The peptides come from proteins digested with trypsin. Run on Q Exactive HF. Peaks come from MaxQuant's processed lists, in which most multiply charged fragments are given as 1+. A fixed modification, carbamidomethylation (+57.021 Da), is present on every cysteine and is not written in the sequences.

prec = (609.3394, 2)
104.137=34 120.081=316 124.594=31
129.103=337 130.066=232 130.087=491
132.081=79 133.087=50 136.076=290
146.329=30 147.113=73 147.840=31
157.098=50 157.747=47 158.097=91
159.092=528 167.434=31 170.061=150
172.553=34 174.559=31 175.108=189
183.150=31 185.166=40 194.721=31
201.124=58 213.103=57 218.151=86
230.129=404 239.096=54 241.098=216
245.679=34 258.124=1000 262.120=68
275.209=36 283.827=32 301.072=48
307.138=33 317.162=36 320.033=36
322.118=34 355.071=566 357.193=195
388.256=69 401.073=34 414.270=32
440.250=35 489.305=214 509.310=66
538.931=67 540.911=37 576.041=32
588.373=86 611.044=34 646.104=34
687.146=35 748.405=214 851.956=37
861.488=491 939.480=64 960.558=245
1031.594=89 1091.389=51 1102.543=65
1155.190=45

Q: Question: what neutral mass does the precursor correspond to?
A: 1216.664 Da, obtained as 2 × (m/z − 1.00728).

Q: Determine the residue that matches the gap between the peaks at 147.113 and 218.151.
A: Gap: 71.038 | Match: alanine (A) | Residue mass: 71.037

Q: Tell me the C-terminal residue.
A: The residue is lysine (K).

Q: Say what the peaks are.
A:
147.113 → y1
218.151 → y2
388.256 → y4
489.305 → y5
588.373 → y6
748.405 → y7
861.488 → y8
960.558 → y9
1031.594 → y10
258.124 → b2
357.193 → b3
129.103 → y1-H2O
130.087 → y1-NH3
201.124 → y2-NH3
230.129 → a2
159.092 → Imm-W

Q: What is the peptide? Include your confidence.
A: WAVLCVTGLAK 0.99

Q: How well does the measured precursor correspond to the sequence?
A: Referenced to the computed m/z of 609.3392, the error is +0.4 ppm.

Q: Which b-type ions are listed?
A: b2 and b3.